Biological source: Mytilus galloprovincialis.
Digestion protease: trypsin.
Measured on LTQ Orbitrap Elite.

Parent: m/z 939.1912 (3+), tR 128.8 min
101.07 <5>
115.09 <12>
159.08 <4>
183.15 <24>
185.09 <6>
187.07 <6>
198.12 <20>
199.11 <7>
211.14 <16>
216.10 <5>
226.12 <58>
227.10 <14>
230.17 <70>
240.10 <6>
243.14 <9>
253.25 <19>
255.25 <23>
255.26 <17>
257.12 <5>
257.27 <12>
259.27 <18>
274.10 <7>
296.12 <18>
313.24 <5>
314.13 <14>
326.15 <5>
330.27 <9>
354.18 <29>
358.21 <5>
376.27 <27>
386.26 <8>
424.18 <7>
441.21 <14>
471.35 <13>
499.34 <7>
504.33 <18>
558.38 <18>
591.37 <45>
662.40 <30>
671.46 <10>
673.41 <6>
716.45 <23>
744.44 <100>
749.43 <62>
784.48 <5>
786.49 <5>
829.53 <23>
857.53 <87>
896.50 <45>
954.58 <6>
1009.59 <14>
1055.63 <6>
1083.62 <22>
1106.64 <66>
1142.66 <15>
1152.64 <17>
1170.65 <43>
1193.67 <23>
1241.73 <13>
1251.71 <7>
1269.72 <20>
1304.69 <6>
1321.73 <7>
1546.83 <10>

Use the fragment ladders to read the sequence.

Precursor m/z 939.1912, charge 3+, neutral mass 2814.552 Da.

y series | from C-terminus | start H2O + H+ (19.018):
y1 376.27: +357.25 = K(+229.16)
y2 504.33: +128.06 = Q
y3 591.37: +87.04 = S
y4 662.40: +71.03 = A
y5 749.43: +87.03 = S
y6 896.50: +147.07 = F
y7 1009.59: +113.09 = L/I
y8 1106.64: +97.05 = P
y9 1193.67: +87.03 = S
y10 1321.73: +128.06 = Q
y12 1546.83: +225.10 = a mass that would fit P + Q
From the last y ion up to MH+: 1268.73 = a stretch of undetermined residues

b series | from N-terminus | start H+ (1.007):
b? 187.07: +186.06 = a mass that would fit W, or A + D, or E + G
b? 274.10: +87.03 = S
b? 744.44: +470.34 = a mass that would fit K(+229.16) + L/I
b? 857.53: +113.09 = L/I
b? 954.58: +97.05 = P
b? 1083.62: +129.04 = E
b? 1170.65: +87.03 = S
b? 1269.72: +99.07 = V

The steps fix <gap 186.06>S<gap 470.34>LPESV<gap 225.10>QSPLFSASQK[TMT6plex], where a mass stands for residues that they leave open. Leu and Ile weigh the same, so both are written L.

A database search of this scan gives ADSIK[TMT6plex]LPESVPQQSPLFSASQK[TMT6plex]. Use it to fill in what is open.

- AD: calculated 186.064, observed 186.06
- IK[TMT6plex]: calculated 470.342, observed 470.34
- PQ: calculated 225.111, observed 225.10
Its calculated mass is 2814.553 Da, and the precursor gives 2814.552.

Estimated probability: 99%
Annotation:
101.07 immonium Q
159.08 a2
183.15 internal LP-28
185.09 internal SP
187.07 b2
198.12 internal PQ-28
199.11 internal PE-28
211.14 internal LP
216.10 internal QS
226.12 internal PQ
227.10 internal PE
230.17 tag ion
257.12 internal QQ
274.10 b3
296.12 internal PES-18
314.13 internal PES
354.18 internal PQQ
358.21 internal PLF
376.27 y1
441.21 internal PQQS
471.35 internal IK[TMT6plex]
504.33 y2
558.38 internal SIK[TMT6plex]
591.37 y3
662.40 y4
671.46 internal SIK[TMT6plex]L
673.41 internal DSIK[TMT6plex]
716.45 a5
744.44 b5
749.43 y5
829.53 a6
857.53 b6
896.50 y6
954.58 b7
1009.59 y7
1055.63 a8
1083.62 b8
1106.64 y8
1142.66 a9
1152.64 b9-18
1170.65 b9
1193.67 y9
1241.73 a10
1251.71 b10-18
1269.72 b10
1304.69 y10-17
1321.73 y10
1546.83 y12